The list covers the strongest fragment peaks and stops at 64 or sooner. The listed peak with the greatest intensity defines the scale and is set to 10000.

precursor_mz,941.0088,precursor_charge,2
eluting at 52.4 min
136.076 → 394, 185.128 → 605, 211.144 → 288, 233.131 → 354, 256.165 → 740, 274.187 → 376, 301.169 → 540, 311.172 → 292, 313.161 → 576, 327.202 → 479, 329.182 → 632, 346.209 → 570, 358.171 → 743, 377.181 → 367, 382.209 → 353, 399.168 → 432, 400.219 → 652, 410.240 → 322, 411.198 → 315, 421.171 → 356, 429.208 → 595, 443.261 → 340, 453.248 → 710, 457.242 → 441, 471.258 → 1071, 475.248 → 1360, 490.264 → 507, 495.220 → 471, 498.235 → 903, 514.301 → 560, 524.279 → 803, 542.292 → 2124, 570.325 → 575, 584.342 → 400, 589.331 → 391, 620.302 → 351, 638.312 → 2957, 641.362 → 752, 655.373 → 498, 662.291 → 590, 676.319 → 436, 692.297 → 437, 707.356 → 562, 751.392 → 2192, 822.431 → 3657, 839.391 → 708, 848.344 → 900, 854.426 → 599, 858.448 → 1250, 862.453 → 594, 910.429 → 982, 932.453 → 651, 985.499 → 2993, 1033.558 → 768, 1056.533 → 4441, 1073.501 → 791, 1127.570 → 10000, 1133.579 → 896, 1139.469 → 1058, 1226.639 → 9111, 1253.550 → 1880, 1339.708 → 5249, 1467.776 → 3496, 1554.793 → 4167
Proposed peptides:
1. IAAASGALVAAYALYEQAK (0.99)
Theoretical neutral mass: 1880.0044 Da
Share of listed intensity explained: 72%
Cleavages seen: 15 of 18
Measured neutral mass: 1880.003 Da
Ion assignments: 136.08 is Y immonium, 185.13 is b2, 256.17 is b3, 327.20 is b4, 329.18 is y3-NH3, 346.21 is y3, 377.18 is int(AAYA), 421.17 is int(YEQ), 443.26 is a6, 453.25 is b6-H2O, 457.24 is y4-H2O, 471.26 is b6, 475.25 is y4, 524.28 is b7-H2O, 542.29 is b7, 620.30 is y5-H2O, 638.31 is y5, 655.37 is b8, 751.39 is y6, 822.43 is y7, 985.50 is y8, 1056.53 is y9, 1127.57 is y10, 1226.64 is y11, 1339.71 is y12, 1467.78 is y14, 1554.79 is y15

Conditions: Taxonomy: Polytomella sp. SAG 198.80. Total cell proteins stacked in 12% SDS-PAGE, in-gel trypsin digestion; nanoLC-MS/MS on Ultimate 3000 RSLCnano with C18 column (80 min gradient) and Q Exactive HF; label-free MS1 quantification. Sample conditions: strain: SAG 198.80; material: cells; medium: HBP medium with butyrate (1 gC/L); time: exponential growth phase. Protease used: trypsin. Which instrument? Q Exactive HF.